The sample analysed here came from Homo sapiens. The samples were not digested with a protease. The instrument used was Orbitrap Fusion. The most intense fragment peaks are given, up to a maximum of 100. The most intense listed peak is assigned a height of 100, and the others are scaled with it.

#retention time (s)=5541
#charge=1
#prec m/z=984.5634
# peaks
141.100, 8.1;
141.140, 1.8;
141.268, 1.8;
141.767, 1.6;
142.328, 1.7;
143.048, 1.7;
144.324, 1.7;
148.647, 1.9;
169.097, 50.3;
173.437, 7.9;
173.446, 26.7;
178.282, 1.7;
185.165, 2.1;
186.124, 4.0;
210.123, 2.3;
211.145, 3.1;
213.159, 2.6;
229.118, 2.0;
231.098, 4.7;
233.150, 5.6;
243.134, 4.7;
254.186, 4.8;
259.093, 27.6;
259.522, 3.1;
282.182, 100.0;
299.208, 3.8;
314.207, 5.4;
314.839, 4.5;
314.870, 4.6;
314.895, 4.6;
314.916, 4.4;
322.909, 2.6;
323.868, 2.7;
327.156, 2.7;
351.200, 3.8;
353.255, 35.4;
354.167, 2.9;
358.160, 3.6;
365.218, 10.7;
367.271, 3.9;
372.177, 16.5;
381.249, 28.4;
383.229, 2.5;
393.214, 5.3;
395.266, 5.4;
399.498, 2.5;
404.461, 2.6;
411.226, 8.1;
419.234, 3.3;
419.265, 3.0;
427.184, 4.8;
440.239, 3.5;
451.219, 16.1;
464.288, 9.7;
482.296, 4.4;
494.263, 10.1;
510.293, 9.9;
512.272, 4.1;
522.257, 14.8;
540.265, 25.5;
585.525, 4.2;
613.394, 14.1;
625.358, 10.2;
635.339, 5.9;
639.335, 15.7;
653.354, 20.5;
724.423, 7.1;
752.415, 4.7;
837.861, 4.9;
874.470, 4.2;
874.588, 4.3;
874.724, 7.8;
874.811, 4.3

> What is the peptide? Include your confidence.
EELPALVTI (confidence 0.99)

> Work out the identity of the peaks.
- 231.098: a2
- 233.150: y2
- 259.093: b2
- 282.182: internal LPA
- 314.207: y3-H2O
- 372.177: b3
- 381.249: internal PALV
- 395.266: internal LPAL
- 411.226: internal ELPA
- 451.219: b4-H2O
- 482.296: internal PALVT
- 512.272: a5
- 522.257: b5-H2O
- 540.265: b5
- 613.394: y6
- 625.358: a6
- 635.339: b6-H2O
- 653.354: b6
- 724.423: a7
- 752.415: b7

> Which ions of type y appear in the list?
y2 and y6.

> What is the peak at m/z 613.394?
m/z 613.394: y6, the last 6 residues (PALVTI), charge 1+.

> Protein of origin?
Ubiquitin carboxyl-terminal hydrolase 13 (USP13, Q92995), residues 154 to 162.